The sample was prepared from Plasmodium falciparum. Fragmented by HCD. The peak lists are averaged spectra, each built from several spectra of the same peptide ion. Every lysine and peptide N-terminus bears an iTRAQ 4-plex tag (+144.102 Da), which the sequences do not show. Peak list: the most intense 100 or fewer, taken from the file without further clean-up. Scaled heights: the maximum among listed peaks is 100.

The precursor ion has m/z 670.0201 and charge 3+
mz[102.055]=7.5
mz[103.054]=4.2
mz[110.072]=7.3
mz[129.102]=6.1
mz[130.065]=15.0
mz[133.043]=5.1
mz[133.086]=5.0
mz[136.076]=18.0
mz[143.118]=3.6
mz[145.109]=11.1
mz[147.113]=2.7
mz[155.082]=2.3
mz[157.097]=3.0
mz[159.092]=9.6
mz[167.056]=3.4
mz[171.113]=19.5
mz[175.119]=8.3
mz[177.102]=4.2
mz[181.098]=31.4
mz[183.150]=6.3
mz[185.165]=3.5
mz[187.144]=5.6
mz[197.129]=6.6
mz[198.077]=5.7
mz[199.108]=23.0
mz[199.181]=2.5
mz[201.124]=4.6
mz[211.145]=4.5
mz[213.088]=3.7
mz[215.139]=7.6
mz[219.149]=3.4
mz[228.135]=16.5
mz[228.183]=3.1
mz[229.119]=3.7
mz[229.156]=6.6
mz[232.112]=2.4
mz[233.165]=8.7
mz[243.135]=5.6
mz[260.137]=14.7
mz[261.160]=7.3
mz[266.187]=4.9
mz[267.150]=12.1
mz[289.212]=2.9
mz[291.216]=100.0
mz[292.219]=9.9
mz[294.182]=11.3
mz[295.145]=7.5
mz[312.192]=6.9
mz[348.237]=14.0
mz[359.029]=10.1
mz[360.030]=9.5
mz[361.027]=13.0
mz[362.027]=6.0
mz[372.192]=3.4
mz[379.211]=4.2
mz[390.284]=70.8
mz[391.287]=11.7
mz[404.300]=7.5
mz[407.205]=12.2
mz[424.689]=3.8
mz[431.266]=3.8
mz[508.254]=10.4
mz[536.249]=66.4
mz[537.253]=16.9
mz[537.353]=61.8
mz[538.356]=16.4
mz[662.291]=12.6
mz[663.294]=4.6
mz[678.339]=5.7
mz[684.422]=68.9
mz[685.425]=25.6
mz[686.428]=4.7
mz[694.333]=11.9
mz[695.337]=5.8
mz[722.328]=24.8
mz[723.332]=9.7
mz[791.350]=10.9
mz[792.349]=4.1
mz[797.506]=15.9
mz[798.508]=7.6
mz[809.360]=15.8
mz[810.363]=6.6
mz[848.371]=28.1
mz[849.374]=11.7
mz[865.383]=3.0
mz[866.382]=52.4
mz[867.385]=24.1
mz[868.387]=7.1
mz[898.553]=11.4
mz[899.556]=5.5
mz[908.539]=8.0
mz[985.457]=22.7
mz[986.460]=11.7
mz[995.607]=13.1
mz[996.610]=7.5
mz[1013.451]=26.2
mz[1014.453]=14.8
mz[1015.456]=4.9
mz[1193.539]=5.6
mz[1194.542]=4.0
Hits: {"DFEWSGFPTIFFVK": "99%"}
Calculated mass: 2007.0386 Da
Share of listed intensity explained: 79%
Fragment annotation:
y(1)	291.216
y(2)	390.284
y(3)	537.353
y(4)	684.422
y(5)	797.506
y(6)	898.553
y(7)	995.607
b(1)	260.137
b(2)	407.205
b(3)	536.249
b(4)	722.328
b(5)	809.360
b(6)	866.382
b(7)	1013.451
b(5)-H2O	791.350
b(6)-H2O	848.371
b(9)-H2O	1193.539
a(2)	379.211
a(3)	508.254
a(4)	694.333
a(7)	985.457
int. PT-CO	171.113
int. PT-H2O	181.098
int. TI-CO	187.144
int. TI-H2O	197.129
int. PT	199.108
int. TI	215.139
int. IF-CO	233.165
int. IF	261.160
int. FF-CO	267.150
int. PTI-H2O	294.182
int. FF	295.145
int. PTI	312.192
Imm-E	102.055
Imm-W	159.092
intact tag	145.109
y(1) iso1	292.219
y(2) iso1	391.287
b(3) iso1	537.253
y(3) iso1	538.356
y(4) iso1	685.425
y(4) iso2	686.428
a(4) iso1	695.337
b(4) iso1	723.332
b(5)-H2O iso1	792.349
y(5) iso1	798.508
b(5) iso1	810.363
b(6)-H2O iso1	849.374
b(6) iso1	867.385
b(6) iso2	868.387
y(6) iso1	899.556
a(7) iso1	986.460
y(7) iso1	996.610
b(7) iso1	1014.453
b(7) iso2	1015.456
b(9)-H2O iso1	1194.542